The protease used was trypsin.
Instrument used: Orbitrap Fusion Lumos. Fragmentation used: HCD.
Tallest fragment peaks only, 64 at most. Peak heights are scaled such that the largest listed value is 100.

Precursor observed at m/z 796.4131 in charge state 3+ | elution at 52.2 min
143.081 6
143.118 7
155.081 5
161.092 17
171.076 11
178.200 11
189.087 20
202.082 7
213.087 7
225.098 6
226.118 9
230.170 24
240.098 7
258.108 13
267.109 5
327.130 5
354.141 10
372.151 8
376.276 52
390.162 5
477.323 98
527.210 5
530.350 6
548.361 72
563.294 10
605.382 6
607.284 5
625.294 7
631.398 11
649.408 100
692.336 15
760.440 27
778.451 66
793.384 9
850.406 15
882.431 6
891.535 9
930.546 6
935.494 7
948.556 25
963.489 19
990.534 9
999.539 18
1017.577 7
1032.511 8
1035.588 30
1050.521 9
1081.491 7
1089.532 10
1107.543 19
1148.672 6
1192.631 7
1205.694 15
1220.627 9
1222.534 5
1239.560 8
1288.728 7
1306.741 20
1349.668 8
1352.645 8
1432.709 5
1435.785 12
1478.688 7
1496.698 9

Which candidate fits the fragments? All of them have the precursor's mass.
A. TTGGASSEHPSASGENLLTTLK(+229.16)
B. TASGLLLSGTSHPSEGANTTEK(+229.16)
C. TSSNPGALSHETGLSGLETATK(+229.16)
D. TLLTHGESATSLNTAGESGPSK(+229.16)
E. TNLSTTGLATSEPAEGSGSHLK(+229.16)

Pick C, TSSNPGALSHETGLSGLETATK(+229.16). b and y ion matches: 1 for A, 2 for B, 19 for C, 1 for D and 1 for E.

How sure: 99%
Peak annotations:
- 155.081: PG internal
- 161.092: a2
- 171.076: b2-H2O
- 189.087: b2
- 202.082: SN internal
- 225.098: SH internal
- 226.118: PGA internal
- 230.170: cleaved tag
- 258.108: b3-H2O
- 267.109: HE internal
- 354.141: SHE internal
- 372.151: b4-H2O
- 376.276: y1
- 390.162: b4
- 477.323: y2
- 527.210: b6-NH3
- 530.350: y3-H2O
- 548.361: y3
- 563.294: PGALSH internal
- 631.398: y4-H2O
- 649.408: y4
- 760.440: y5-H2O
- 778.451: y5
- 891.535: y6
- 930.546: y7-H2O
- 948.556: y7
- 990.534: y18-H2O^2
- 999.539: y18^2
- 1017.577: y8-H2O
- 1035.588: y8
- 1081.491: b11
- 1148.672: y9
- 1205.694: y10
- 1222.534: b13-NH3
- 1239.560: b13
- 1288.728: y11-H2O
- 1306.741: y11
- 1352.645: b14
- 1435.785: y12
- 1478.688: b16-H2O
- 1496.698: b16